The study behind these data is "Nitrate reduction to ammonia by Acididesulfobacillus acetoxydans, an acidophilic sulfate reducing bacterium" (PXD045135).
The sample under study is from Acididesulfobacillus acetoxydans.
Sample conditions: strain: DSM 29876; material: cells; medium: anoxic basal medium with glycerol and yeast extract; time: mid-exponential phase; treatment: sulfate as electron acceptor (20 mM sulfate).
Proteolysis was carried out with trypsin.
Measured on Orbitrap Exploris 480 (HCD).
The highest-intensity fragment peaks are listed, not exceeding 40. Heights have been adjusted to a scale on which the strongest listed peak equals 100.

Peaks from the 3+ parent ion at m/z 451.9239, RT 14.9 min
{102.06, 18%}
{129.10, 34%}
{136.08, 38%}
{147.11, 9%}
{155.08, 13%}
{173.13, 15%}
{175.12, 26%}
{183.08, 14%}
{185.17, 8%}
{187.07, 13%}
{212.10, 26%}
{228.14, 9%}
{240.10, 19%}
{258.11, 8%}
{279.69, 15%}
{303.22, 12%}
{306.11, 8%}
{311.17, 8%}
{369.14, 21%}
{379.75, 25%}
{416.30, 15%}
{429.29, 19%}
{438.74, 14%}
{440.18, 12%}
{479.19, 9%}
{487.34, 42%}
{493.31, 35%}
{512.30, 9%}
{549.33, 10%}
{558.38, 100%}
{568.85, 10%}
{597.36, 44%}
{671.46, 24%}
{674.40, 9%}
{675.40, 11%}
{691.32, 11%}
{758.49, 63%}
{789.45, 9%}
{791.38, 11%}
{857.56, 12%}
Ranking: {"GQ[Ammonia-loss]AEGAVSIAAIKR": "favoured"}
Fragment matches: y5 at 558.38, y7 at 758.49, y4 at 487.34, y10^2 at 493.31, a3 at 212.10, y1 at 175.12, y7^2 at 379.75, y6 at 671.46, b4 at 369.14, b3 at 240.10, y8^2 at 429.29, imm. E at 102.06, y3 at 416.30, y5^2 at 279.69, int Q[Ammonia-loss]A at 183.08, int Q[Ammonia-loss]A-CO at 155.08, int EG at 187.07, y8 at 857.56, y2 at 303.22, int GAV at 228.14, b6-H2O at 479.19, int AEG at 258.11